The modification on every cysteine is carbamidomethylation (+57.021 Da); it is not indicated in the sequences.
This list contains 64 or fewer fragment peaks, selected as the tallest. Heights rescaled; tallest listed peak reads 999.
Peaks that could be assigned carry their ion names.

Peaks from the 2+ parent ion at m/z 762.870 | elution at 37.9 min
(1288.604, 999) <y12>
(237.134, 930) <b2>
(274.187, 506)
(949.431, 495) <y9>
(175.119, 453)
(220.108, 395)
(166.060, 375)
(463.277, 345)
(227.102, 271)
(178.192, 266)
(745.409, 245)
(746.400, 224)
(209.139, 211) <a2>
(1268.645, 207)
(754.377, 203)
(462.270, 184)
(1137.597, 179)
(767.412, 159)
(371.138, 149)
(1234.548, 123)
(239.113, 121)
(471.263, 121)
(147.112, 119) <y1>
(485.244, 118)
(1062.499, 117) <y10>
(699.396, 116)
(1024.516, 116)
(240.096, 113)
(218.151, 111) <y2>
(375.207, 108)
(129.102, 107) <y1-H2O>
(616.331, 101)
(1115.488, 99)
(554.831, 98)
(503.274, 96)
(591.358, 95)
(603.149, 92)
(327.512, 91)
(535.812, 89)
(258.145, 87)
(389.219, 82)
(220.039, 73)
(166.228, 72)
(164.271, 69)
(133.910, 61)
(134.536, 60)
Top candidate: VHPEIPESMSAEAK, probability 90%
Theoretical neutral mass: 1523.7290 Da; Matched intensity: 33%; Backbone bonds with an ion: 5 of 13; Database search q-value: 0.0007; Protein match: Mitogen-activated protein kinase kinase kinase 5 (MAP3K5, Q99683); Taxon: Homo sapiens; Measured neutral mass: 1523.725 Da; Order taken from the database: V1-H2, P3-E4, P6-E12

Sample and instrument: The biological source of the sample is Homo sapiens. Sample conditions: material: retinal pigment epithelium, organelle-enriched fraction; clinical group: no AMD (Minnesota Grading System stage 1). The enzyme used for digestion was trypsin. The measurements were made on Orbitrap Fusion Lumos.